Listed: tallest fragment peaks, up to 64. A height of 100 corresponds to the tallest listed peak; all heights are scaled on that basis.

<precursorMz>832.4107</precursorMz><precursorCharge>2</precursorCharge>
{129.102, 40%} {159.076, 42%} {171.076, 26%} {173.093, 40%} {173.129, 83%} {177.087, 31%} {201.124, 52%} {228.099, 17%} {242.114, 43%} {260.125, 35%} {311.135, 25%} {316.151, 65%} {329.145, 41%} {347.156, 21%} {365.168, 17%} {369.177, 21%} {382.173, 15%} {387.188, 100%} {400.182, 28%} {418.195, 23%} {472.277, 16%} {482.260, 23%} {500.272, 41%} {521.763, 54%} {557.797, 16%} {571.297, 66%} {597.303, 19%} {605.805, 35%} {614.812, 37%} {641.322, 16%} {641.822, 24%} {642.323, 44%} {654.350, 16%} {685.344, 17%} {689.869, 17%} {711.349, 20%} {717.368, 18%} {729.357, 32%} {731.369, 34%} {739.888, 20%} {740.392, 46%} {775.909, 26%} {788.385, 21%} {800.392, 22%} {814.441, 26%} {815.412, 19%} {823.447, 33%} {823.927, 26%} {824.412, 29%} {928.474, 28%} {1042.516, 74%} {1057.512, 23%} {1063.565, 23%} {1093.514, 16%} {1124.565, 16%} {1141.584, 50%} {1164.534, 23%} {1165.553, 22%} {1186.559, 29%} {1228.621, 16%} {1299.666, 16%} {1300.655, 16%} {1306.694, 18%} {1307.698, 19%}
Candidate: SIDAIAKDNNVSASTAS (prob. 99%)
Modifications: none; Formula: C67H114N20O29; Bond coverage: 11 of 16; From protein: Periplasmic chaperone PpiD (Celly_0796, F0RCF1); Protein positions: 590-606; Observed mass: 1662.807 Da; Order taken from the database: S1-I2, K7-N9, S14-T15, A16-S17
Assigned peaks: {"y2+": 177.087, "y4+": 365.168, "y11+": 1093.514, "b2+": 201.124, "b3+": 316.151, "b4+": 387.188, "b5+": 500.272, "b9+": 928.474, "b10+": 1042.516, "b10++": 521.763, "b11+": 1141.584, "b11++": 571.297, "b12+": 1228.621, "b12++": 614.812, "b13+": 1299.666, "y2-H2O+": 159.076, "y3-H2O+": 260.125, "y4-H2O+": 347.156, "y5-H2O+": 418.195, "b4-H2O+": 369.177, "b5-H2O+": 482.260, "b11-NH3+": 1124.565, "b12-H2O++": 605.805, "b13-H2O++": 641.322, "b13-NH3++": 641.822, "a2+": 173.129, "a5+": 472.277, "internal TA": 173.093}

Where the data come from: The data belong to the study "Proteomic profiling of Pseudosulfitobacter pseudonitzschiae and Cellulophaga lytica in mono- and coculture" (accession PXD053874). Species listed for the study: Cellulophaga lytica and Pseudosulfitobacter pseudonitzschiae. Enzyme: trypsin. The mass spectrometer used was Orbitrap Exploris 480, with HCD as the fragmentation method.